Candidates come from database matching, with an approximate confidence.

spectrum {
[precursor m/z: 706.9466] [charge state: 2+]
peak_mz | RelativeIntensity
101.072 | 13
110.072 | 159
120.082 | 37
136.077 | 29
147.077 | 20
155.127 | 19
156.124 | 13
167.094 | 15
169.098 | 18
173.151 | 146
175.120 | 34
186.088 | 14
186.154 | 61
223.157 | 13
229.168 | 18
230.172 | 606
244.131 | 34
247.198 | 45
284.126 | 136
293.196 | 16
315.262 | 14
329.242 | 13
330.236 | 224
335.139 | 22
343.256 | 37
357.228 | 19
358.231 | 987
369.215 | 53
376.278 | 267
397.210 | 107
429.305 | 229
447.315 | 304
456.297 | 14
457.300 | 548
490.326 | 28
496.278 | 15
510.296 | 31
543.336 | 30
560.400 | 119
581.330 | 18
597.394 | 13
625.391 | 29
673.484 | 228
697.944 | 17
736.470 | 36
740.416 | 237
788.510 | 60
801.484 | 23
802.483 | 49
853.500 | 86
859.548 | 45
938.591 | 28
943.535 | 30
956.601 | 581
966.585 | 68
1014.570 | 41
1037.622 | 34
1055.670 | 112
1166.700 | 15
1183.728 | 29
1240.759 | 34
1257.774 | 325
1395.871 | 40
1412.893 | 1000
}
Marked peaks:
101.072  Q immonium
169.098  internal PA
230.172  tag ion
284.126  internal PAD
330.236  a1
358.231  b1
376.278  y1
397.210  internal PADL
429.305  a2
447.315  y2
457.300  b2
510.296  internal PADLI
560.400  y3
581.330  internal PADLIA
597.394  a4
625.391  b4
673.484  y4
697.944  p-H2O++
740.416  b5
788.510  y5
853.500  b6
859.548  y6
938.591  y7-H2O
956.601  y7
966.585  b7
1037.622  b8
1055.670  y8
1412.893  p
Plausible peptides:
* (tmt)-QVPADLIAK(tmt): high, 99%
Formula: C59[13C]8H115N13[15N]2O17; Calculated mass: 1411.8804 Da; Precursor error: -1.3 ppm; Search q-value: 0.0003; Organism: Cupriavidus necator

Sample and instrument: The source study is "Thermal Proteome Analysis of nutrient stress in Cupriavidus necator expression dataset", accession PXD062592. Organism(s): Cupriavidus necator H16. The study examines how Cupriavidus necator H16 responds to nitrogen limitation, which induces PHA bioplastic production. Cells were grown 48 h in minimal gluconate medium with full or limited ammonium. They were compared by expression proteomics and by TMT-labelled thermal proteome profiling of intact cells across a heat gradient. Experimental condition: strain: H16; material: cells. Peptides were produced with trypsin as the protease. Spectrometer: Q Exactive. The software merged each recognised isotope cluster into one peak at charge 1.